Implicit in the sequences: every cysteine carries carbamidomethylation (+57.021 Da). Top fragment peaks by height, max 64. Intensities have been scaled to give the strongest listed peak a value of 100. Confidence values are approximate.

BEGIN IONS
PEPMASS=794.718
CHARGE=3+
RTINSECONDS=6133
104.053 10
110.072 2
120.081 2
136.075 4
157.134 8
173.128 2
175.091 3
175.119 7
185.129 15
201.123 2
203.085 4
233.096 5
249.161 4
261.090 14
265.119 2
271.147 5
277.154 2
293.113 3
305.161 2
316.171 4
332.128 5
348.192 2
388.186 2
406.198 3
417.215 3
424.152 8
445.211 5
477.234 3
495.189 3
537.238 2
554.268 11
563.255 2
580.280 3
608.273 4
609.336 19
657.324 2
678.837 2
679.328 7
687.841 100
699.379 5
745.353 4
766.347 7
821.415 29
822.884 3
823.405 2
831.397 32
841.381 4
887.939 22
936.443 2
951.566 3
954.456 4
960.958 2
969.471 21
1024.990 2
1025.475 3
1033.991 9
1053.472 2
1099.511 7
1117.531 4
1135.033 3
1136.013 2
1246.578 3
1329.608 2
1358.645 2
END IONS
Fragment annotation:
y1 +R	175.119
y5	609.336
y7 +PD	821.415
y8 +D	936.443
y12^2+	687.841
y13^2+ +D	745.353
y15^2+ +AT	831.397
y16^2+ +I	887.939
y17^2+ +Y	969.471
y18^2+ +E	1033.991
y19^2+ +M	1099.511
y20^2+ +A	1135.033
b2 +LA	185.129
b3 +M	316.171
b4 +E	445.211
b5 +Y	608.273
y2-NH3	305.161
y12-H2O^2+	678.837
y12-NH3^2+	679.328
y15-NH3^2+	822.884
y17-NH3^2+	960.958
y18-H2O^2+	1024.990
y18-NH3^2+	1025.475
a2	157.134
a4	417.215
a5	580.280
AM-CO internal	175.091
AM internal	203.085
ME-CO internal	233.096
YI-CO internal	249.161
ME internal	261.090
EY-CO internal	265.119
YI internal	277.154
EY internal	293.113
AME internal	332.128
YIA internal	348.192
EYI-H2O internal	388.186
EYI internal	406.198
MEY internal	424.152
EYIA internal	477.234
AMEY internal	495.189
MEYI internal	537.238
PANRD internal	554.268
Imm-M	104.053
Imm-F	120.081
Imm-Y	136.075
Top candidate: LAMEYIATDPANRDPDTSVFR (0.99)
Mods: none; Chemical formula: C103H160N28O35S; Explained intensity: 88%; Bond coverage: 12 of 20; Observed mass: 2381.132 Da; Stretches of unproven order: A7-T8, P10-R13, P15-D16, T17-F20

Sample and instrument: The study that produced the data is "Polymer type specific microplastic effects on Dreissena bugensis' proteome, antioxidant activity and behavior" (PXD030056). Species: Dreissena rostriformis bugensis. Experimental condition: material: digestive gland. Enzyme used for proteolysis: trypsin. What were the spectra measured on? Q Exactive HF-X.